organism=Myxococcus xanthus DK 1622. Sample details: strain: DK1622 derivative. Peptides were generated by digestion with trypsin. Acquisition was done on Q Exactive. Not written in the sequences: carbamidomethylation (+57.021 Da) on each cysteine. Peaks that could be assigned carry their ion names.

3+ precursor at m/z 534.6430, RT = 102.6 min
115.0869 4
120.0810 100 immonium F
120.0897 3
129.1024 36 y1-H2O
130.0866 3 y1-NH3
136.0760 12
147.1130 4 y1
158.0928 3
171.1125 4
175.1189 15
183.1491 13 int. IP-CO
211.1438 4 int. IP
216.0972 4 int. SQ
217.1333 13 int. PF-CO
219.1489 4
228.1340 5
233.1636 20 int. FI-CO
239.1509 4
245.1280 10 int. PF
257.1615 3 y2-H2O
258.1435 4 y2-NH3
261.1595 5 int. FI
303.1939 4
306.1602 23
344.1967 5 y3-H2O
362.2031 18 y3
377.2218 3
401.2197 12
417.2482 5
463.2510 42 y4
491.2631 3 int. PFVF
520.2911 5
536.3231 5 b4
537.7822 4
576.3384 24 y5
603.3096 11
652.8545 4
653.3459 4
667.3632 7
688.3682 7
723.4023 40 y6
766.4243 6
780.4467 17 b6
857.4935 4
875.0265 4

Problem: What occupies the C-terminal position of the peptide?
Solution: Lysine, i.e. K.

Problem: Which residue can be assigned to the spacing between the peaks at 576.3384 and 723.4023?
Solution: Gap: 147.0639 | Match: phenylalanine (F) | Residue mass: 147.0684

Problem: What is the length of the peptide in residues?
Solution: 13 residues.

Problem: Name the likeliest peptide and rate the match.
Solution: FKFIPFVFLTSQK
Est. probability: 99%

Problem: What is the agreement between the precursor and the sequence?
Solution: From the calculated m/z, 534.6412, an error of +3.4 ppm follows.

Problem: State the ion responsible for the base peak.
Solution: The peak at m/z 120.0810 is immonium F: the immonium ion of phenylalanine.